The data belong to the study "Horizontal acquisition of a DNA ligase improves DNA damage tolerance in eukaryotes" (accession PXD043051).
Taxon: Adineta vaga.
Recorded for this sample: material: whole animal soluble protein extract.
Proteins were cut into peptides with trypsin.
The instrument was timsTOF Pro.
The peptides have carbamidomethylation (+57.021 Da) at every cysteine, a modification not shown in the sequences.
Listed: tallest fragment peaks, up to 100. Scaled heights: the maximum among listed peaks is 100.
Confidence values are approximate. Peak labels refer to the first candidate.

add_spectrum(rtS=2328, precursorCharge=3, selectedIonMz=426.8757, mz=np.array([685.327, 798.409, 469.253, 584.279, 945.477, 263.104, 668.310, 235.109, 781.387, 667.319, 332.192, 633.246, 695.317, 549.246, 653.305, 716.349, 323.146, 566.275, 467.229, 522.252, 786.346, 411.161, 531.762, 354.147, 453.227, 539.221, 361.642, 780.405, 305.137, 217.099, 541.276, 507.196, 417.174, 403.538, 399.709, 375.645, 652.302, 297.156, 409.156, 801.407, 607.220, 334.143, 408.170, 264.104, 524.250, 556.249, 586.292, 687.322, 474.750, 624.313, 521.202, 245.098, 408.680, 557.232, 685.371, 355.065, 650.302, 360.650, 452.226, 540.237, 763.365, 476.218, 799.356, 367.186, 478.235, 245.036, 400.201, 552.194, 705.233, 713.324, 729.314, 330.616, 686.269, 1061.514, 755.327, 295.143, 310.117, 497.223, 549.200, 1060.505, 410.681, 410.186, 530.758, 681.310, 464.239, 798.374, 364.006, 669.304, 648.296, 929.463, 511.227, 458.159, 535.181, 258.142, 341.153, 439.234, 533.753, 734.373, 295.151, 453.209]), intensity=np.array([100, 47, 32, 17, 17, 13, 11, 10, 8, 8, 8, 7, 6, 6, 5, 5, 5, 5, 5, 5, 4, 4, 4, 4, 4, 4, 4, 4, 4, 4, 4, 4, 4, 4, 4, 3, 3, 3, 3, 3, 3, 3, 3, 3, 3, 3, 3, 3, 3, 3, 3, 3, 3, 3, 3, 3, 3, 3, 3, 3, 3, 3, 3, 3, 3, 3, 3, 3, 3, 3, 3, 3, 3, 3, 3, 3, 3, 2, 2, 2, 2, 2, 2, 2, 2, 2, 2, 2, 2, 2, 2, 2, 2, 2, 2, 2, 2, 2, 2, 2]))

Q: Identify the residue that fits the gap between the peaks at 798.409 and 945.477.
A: Taking the difference yields 147.068, in agreement with phenylalanine (F), residue mass 147.068.

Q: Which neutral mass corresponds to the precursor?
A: Multiplying (m/z − 1.00728) by 3 gives a neutral mass of 1277.605 Da.

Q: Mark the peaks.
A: {"y3": 332.192, "y4": 469.253, "y5": 584.279, "y6": 685.327, "y7": 798.409, "y7 2+": 399.709, "y8": 945.477, "y9": 1060.505, "y9 2+": 530.758, "b3": 334.143, "y2-NH3": 258.142, "y4-NH3": 452.226, "y5-H2O": 566.275, "y6-H2O": 667.319, "y7-H2O": 780.405, "y7-NH3": 781.387, "y8-H2O 2+": 464.239, "int(FD-CO)": 235.109, "int(FD)": 263.104, "int(DHG)": 310.117, "int(HGQ)": 323.146, "int(TDHG)": 411.161, "int(ITDH)": 467.229, "y9 isotope": 1061.514}

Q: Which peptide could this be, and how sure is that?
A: AFDFITDHGQK - 99%

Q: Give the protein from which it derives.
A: EF-hand domain-containing protein (EDS130_LOCUS7096, A0A814GRF2, Adineta ricciae), residues 151 to 161 (shared; other genes: 1).